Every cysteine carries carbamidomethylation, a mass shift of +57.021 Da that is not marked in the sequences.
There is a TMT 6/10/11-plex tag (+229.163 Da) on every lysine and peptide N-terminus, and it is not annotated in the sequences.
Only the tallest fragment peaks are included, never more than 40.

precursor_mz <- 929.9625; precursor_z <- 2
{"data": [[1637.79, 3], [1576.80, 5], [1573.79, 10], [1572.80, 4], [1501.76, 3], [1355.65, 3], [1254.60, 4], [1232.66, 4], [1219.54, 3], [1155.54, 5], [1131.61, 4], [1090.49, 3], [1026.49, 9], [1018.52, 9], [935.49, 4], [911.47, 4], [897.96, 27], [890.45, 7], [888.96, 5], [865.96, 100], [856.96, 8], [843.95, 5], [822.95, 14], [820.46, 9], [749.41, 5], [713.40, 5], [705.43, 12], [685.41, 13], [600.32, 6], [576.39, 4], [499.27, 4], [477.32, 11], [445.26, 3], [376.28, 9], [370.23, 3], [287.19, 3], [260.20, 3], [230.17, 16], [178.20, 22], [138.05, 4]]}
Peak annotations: 376.28 = y1 +K, 477.32 = y2 +T, 576.39 = y3 +V, 705.43 = y4 +E, 820.46 = y5 +D, 935.49 = y6 +D, 287.19 = b1 +G, 1018.52 = y7-CH4SO, 1131.61 = y8-CH4SO, 1232.66 = y9-CH4SO, 370.23 = b2-CH4SO, 499.27 = b3-CH4SO, 600.32 = b4-CH4SO, 713.40 = b5-CH4SO, 1090.49 = b8-CH4SO, 1219.54 = b9-CH4SO, 897.96 = precursor-CH4SO 2+, 230.17 = cleaved tag
Ranked matches:
1. GM(+15.99)ETIM(+15.99)DDEVTK, highly likely
Formula: C71[13C]8H133N15[15N]2O29S2
Precursor error: -0.1 ppm
Share of listed intensity explained: 36%
Backbone bonds with an ion: 7 of 11
Taxon: Mus musculus

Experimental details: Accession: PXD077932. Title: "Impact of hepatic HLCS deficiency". Sample: Mus musculus. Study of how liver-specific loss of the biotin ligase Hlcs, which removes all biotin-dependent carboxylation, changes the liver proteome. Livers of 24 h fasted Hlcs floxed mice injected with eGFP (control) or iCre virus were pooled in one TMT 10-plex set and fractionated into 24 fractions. The sample: run type: fraction series; material: liver; genotype: Hlcs floxed; time: 24 h fasted; tmt mix: eGFP-injected control and iCre-injected Hlcs liver knockout; fraction: 7. Enzyme: trypsin. Tandem mass spectra were obtained on Orbitrap Fusion Lumos by means of HCD fragmentation.